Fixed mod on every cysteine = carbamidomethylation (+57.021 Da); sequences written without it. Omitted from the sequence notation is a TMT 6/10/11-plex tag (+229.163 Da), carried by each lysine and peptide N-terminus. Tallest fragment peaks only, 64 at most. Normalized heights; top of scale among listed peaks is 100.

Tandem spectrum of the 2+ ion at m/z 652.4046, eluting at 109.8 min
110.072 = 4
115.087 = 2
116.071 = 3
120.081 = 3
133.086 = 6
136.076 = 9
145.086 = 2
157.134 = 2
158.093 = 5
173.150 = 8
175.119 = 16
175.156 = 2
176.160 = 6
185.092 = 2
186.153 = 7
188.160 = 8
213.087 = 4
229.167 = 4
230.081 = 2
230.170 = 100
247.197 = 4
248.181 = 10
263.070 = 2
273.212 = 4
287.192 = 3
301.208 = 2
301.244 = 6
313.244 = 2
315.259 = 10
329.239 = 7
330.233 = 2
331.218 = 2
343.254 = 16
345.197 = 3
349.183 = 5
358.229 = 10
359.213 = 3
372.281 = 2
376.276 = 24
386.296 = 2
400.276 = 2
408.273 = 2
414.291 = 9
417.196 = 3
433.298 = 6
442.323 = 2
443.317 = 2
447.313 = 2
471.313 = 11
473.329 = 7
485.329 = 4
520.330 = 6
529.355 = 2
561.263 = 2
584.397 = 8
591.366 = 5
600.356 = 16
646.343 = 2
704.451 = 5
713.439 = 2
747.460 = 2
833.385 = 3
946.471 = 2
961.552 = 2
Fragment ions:
376.276: y1 +K
433.298: y2 +G
520.330: y3 +S
591.366: y4 +A
704.451: y5 +L
961.552: y8 +AAD
343.254: b1 +L
414.291: b2 +A
485.329: b3 +A
600.356: b4 +D
713.439: b5 +L
315.259: a1
386.296: a2
230.170: cleaved tag
Peptide call: LAADLASGK
ID confidence: 0.99
Lower-ranked matches: nothing close
Modified residues: only the fixed ones; Precursor mass error: +2.6 ppm; Bond coverage: 8 of 8; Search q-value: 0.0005; Protein match: CRAL-TRIO domain-containing protein (EMIHUDRAFT_120795, R1FLB9); Organism: Emiliania huxleyi; Measured neutral mass: 1302.795 Da

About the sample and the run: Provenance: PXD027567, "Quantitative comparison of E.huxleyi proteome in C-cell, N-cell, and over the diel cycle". The sample is from Emiliania huxleyi. Proteolysis: trypsin. Acquisition details: instrument Q Exactive HF, fragmentation HCD.